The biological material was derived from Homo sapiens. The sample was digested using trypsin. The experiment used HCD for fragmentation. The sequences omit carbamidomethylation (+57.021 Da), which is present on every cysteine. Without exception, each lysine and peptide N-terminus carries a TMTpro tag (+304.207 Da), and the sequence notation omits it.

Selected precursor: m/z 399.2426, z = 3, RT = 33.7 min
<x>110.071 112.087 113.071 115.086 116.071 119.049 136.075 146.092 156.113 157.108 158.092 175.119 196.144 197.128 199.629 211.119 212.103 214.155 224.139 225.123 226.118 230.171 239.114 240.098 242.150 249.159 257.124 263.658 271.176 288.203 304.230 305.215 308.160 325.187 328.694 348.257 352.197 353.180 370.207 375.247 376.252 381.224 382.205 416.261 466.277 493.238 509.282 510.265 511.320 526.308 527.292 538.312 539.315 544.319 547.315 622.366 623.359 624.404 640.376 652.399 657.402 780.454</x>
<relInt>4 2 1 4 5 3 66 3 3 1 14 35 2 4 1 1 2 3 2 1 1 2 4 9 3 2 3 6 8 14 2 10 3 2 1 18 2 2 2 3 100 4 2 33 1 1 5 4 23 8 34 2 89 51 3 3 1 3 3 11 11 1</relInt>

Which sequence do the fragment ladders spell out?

A precursor at m/z 399.2426 with charge 3+ means a neutral mass of 1194.706 Da.

In the y series, reading runs from the C-terminus and begins at water plus a proton (19.018):
y1 175.119: +156.101 = R
y2 288.203: +113.084 = L/I
y3 416.261: +128.058 = Q
y4 544.319: +128.058 = Q
y5 657.402: +113.083 = L/I
Remaining mass between the last y ion and MH+: 538.31 = a gap consistent with A + Y, or F + S, or H + P, after taking off the terminal +304.21

Beginning at a proton (1.007), read the b ions from the N-terminus:
b1 376.252: +375.245 = A with the terminal +304.21
b2 539.315: +163.063 = Y
b3 652.399: +113.084 = L/I
b4 780.454: +128.055 = Q
MH+ less water exceeds the last b ion by 397.25, corresponding to an unresolved gap

AYLQQLR is the matched peptide, and its calculated mass is 1194.705 Da. The mass differences alone cannot distinguish L from I.

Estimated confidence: 99%
Labelled peaks:
376.252: b1
539.315: b2
136.075: immonium Y
544.319: y4
175.119: y1
527.292: y4-NH3
416.261: y3
511.320: a2
348.257: a1
288.203: y2
158.092: y1-NH3
657.402: y5
652.399: b3
305.215: tag ion
526.308: y4-H2O
271.176: y2-NH3
257.124: int QQ
624.404: a3
640.376: y5-NH3
242.150: int LQ
214.155: int LQ-CO
112.087: immonium R-NH3
370.207: int LQQ
780.454: b4
157.108: y1-H2O